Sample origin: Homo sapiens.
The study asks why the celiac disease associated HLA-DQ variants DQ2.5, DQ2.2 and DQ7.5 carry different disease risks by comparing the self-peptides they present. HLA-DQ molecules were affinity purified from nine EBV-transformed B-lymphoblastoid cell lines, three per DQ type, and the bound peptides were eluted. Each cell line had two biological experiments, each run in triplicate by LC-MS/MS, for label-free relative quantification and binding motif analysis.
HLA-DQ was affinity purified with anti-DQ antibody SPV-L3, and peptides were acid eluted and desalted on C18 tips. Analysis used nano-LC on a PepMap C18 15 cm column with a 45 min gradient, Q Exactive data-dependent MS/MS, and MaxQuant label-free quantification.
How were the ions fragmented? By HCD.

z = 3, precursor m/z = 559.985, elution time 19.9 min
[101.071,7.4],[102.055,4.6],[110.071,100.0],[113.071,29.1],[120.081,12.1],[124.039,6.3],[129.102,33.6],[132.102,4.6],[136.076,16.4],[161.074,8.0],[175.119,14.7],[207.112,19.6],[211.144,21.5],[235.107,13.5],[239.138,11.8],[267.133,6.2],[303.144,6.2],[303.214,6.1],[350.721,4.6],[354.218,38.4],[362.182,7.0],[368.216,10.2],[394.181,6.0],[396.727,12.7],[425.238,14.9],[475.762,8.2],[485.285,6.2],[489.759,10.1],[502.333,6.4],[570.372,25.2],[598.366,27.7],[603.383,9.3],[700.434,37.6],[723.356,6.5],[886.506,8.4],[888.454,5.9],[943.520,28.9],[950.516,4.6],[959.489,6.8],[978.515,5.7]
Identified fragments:
| m/z | ion |
|---|---|
| 175.119 | y1 +R |
| 502.333 | y4 +TII |
| 603.383 | y5 +T |
| 700.434 | y6 +P |
| 350.721 | y6++ |
| 886.506 | y8 +GE |
| 943.520 | y9 +G |
| 485.285 | b5 |
| 598.366 | b6 +L |
| 368.216 | b7++ +H |
| 396.727 | b8++ +G |
| 425.238 | b9++ +G |
| 978.515 | b10 +E |
| 489.759 | b10++ |
| 570.372 | a6 |
| 950.516 | a10 |
| 102.055 | immonium E |
| 110.071 | immonium H |
Rank 1: IGRASLHGGEPTTIIR
Match probability: 99%
Lower-ranked matches: none close
Elemental formula: C72H124N24O22 | Monoisotopic mass: 1676.9322 Da | Share of listed intensity explained: 54% | Bonds covered: 9 of 15 | Residues the ladder does not order: I1-S5, T13-I15